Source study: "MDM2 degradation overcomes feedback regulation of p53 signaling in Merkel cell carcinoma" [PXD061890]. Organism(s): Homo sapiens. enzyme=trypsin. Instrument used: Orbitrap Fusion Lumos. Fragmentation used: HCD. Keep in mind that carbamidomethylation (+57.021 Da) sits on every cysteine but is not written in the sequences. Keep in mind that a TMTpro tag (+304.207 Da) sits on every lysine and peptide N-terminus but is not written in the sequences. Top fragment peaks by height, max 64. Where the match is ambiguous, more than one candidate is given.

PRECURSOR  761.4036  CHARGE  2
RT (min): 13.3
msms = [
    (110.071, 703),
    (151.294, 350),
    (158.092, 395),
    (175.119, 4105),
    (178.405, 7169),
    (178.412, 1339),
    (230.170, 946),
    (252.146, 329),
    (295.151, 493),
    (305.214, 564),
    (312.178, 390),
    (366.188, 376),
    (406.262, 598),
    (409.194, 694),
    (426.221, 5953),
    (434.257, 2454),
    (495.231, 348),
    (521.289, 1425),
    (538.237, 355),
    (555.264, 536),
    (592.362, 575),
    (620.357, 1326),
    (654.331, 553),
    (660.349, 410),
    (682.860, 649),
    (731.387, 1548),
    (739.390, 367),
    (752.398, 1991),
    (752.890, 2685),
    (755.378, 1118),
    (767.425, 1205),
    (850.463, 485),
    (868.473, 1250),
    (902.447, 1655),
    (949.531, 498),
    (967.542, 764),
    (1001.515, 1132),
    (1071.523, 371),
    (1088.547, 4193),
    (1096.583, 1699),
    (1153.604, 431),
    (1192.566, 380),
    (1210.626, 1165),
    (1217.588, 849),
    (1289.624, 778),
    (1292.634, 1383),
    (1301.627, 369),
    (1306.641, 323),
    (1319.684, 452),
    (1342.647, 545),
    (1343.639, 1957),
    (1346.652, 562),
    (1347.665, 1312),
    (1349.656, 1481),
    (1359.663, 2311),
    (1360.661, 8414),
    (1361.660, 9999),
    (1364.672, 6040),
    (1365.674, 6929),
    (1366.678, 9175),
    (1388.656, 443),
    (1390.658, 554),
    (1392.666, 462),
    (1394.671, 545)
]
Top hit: ESVFTVEGGHR
Match confidence: secure, 99%
Competing matches: n/a
Modifications: only the fixed ones; Chemical formula: C60[13C]7H105N17[15N]2O21; Calculated monoisotopic mass: 1520.7908 Da; Error: +1.2 ppm; Intensity explained: 38%; Bonds covered: 10 of 10; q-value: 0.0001; Precursor neutral mass: 1520.793 Da; Residues the ladder does not order: none
Fragment annotation: 175.119 -> y1 +R; 312.178 -> y2 +H; 426.221 -> y4 +GG; 555.264 -> y5 +E; 654.331 -> y6 +V; 755.378 -> y7 +T; 902.447 -> y8 +F; 1001.515 -> y9 +V; 1088.547 -> y10 +S; 434.257 -> b1 +E; 521.289 -> b2 +S; 620.357 -> b3 +V; 767.425 -> b4 +F; 868.473 -> b5 +T; 967.542 -> b6 +V; 1096.583 -> b7 +E; 1153.604 -> b8 +G; 1210.626 -> b9 +G; 158.092 -> y1-NH3; 295.151 -> y2-NH3; 409.194 -> y4-NH3; 538.237 -> y5-NH3; 1071.523 -> y10-NH3; 850.463 -> b5-H2O; 949.531 -> b6-H2O; 406.262 -> a1; 592.362 -> a3; 752.398 -> precursor-H2O++; 752.890 -> precursor-NH3++; 110.071 -> immonium H; 305.214 -> cleaved tag